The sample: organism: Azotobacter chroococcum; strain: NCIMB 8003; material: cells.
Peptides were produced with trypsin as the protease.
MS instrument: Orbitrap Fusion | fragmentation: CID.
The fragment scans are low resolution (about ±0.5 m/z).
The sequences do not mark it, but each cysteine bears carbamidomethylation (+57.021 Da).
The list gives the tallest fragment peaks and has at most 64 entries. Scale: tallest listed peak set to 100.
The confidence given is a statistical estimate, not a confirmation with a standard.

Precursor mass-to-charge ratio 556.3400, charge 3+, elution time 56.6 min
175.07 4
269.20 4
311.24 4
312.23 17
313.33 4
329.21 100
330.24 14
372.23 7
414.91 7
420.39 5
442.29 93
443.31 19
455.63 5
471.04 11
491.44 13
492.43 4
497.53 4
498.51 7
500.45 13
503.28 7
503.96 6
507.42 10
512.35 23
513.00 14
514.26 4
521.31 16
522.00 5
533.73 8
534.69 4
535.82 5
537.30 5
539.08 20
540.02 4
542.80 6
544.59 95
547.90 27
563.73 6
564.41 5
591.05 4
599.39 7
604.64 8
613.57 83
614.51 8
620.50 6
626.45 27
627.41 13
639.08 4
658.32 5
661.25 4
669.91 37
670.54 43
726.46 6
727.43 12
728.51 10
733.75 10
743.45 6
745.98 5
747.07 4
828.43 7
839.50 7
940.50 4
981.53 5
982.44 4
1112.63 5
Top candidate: AKQADIVITTALIPGR
Match confidence: 99%
Mods: none | Calculated mass: 1665.9778 Da | Share of listed intensity explained: 58% | Bonds covered: 10 of 15 | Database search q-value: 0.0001 | Neutral mass: 1665.998 Da | Order taken from the database: A1-Q3, A4-D5, I6-V7, P14-G15
Peak annotations:
175.07 y1
329.21 y3
442.29 y4
626.45 y6
727.43 y7
828.43 y8
414.91 y8++
670.54 y13++
514.26 b5
726.46 b7
839.50 b8
420.39 b8++
940.50 b9
471.04 b9++
1112.63 b11
613.57 b12++
669.91 b13++
312.23 y3-NH3
547.90 b11-H2O++
604.64 b12-H2O++
599.39 a6
521.31 b10++ or y10++
443.31 y4 isotope